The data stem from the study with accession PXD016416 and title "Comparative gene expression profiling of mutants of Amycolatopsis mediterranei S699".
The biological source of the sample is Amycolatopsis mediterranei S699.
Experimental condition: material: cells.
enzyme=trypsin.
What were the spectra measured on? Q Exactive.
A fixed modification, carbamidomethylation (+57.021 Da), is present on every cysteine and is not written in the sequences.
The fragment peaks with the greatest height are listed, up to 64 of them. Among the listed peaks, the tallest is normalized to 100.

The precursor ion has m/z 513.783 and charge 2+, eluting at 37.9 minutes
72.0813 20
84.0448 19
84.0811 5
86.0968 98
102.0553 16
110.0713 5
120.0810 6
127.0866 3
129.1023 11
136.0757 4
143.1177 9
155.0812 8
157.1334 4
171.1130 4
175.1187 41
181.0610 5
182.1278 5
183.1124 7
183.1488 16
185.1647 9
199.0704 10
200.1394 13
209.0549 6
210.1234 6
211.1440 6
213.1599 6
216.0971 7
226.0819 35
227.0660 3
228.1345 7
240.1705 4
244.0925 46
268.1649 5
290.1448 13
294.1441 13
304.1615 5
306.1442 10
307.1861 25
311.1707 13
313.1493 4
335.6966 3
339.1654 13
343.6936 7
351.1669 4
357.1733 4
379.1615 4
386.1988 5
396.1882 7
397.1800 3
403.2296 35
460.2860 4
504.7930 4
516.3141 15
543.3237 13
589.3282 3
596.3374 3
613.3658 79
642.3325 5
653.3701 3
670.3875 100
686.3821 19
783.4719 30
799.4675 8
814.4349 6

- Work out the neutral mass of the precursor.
  1025.551 Da, the result of (m/z minus 1.00728) times 2.

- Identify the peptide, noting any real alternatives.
  ENLGPILDR
Match confidence: firm, 99%

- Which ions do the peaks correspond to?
  y1 175.1187
y2 290.1448
y3 403.2296
y4 516.3141
y5 613.3658
y5^2 307.1861
y6 670.3875
y6^2 335.6966
y7 783.4719
b2 244.0925
b3 357.1733
y3-NH3 386.1988
y5-NH3 596.3374
b2-H2O 226.0819
b2-NH3 227.0660
b3-H2O 339.1654
b4-H2O 396.1882
a1 102.0553
a2 216.0971
int GP-CO 127.0866
int LG-CO 143.1177
int GP 155.0812
int LG 171.1130
int PI-CO 183.1488
int NL-CO 200.1394
int PI 211.1440
int NL 228.1345
int LGP 268.1649
imm. E-H2O 84.0448
imm. L/I 86.0968

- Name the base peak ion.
  The ion observed at m/z 670.3875 is y6. It represents the last 6 residues (GPILDR), charge 1+.

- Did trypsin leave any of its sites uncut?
  No.